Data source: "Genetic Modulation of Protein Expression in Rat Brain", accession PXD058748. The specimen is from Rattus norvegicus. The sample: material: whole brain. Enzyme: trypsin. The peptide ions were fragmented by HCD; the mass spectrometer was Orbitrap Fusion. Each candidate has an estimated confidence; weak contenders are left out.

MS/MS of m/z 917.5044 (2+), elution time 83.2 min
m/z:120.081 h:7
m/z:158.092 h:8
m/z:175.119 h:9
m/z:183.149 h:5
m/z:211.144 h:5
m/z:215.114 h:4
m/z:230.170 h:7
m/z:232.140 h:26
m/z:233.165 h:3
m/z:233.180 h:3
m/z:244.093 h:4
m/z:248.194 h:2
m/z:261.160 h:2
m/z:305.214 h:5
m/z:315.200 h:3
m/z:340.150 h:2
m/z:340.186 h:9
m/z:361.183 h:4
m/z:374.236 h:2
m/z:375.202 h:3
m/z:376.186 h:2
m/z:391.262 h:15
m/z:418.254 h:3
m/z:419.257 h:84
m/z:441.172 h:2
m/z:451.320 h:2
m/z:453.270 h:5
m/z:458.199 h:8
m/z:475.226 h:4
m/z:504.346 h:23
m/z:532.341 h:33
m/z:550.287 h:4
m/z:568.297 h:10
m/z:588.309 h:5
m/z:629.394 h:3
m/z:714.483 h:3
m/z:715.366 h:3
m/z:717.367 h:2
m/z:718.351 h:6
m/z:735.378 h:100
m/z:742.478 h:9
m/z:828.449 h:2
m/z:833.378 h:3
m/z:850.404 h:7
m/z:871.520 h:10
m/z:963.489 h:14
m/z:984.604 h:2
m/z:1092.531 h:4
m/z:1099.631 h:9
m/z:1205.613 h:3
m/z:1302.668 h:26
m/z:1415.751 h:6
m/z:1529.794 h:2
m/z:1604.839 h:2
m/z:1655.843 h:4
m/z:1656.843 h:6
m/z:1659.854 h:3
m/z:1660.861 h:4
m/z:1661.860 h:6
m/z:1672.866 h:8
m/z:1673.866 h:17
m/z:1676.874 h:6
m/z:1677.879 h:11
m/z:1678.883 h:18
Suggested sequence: [TMTpro]-NLPLELDFLNEGR [99%]
PTMs: a TMTpro tag on the N-terminus
Elemental formula: C76[13C]7H133N19[15N]2O25
Precursor error: -0.8 ppm
Explained intensity: 80%
Bond coverage: 12 of 12
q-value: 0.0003
Source protein: AarF domain-containing protein kinase 1 (Adck1, A0A8I5Y874)
Protein positions: 219-231
Protein's organism: Rattus norvegicus
Observed mass: 1832.994 Da
Order not fixed by the main ion series: none
Interpreted peaks:
120.081 → imm. F
158.092 → y1-NH3
175.119 → y1
183.149 → LP-CO internal
211.144 → LP internal
215.114 → y2-NH3
232.140 → y2
233.165 → FL-CO internal
244.093 → NE internal
261.160 → FL internal
305.214 → tag ion
340.186 → PLE internal
361.183 → y3
375.202 → FLN internal
376.186 → LDF internal
391.262 → a1
419.257 → b1
453.270 → LPLE internal
458.199 → y4-NH3
475.226 → y4
504.346 → a2
532.341 → b2
568.297 → PLELD internal
588.309 → y5
629.394 → b3
714.483 → a4
715.366 → PLELDF internal
717.367 → y6-H2O
718.351 → y6-NH3
735.378 → y6
742.478 → b4
833.378 → y7-NH3
850.404 → y7
871.520 → b5
963.489 → y8
984.604 → b6
1092.531 → y9
1099.631 → b7
1205.613 → y10
1302.668 → y11
1415.751 → y12